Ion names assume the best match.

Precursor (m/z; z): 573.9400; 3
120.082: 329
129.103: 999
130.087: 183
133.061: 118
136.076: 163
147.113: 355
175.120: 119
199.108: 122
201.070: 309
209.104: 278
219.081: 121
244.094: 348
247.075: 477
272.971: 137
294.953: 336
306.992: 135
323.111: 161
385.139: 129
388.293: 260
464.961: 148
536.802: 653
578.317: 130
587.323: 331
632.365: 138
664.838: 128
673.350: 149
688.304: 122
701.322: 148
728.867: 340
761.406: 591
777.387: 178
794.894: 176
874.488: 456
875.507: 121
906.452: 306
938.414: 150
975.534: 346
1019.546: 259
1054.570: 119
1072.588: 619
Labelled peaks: 147.113 -> y1 +K | 388.293 -> y3 +LK | 632.365 -> y5 +ED | 761.406 -> y6 +E | 874.488 -> y7 +L | 975.534 -> y8 +T | 1072.588 -> y9 +P | 536.802 -> y9++ | 587.323 -> y10++ +T | 673.350 -> y12++ +GD | 794.894 -> y14++ +DQ | 247.075 -> b2 +MD | 129.103 -> y1-H2O | 130.087 -> y1-NH3 | 1054.570 -> y9-H2O | 578.317 -> y10-H2O++ | 664.838 -> y12-NH3++ | 728.867 -> y13-NH3++ | 219.081 -> a2 | 199.108 -> int. TP | 244.094 -> int. DQ
Leading candidate: MDQGDTPTLEEDLKK
Confidence: near certain, 99%
Calculated monoisotopic mass: 1718.8033 Da
Error: -3.0 ppm
Protein: Triacylglycerol hydrolase DDHD2 (DDHD2, O94830)
Residues: 382-396
Protein's organism: Homo sapiens
Precursor neutral mass: 1718.798 Da
Order not shown by the fragments: G4-D5, E11-D12, L13-K14

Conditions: Organism(s): Homo sapiens. Fragmentation by HCD.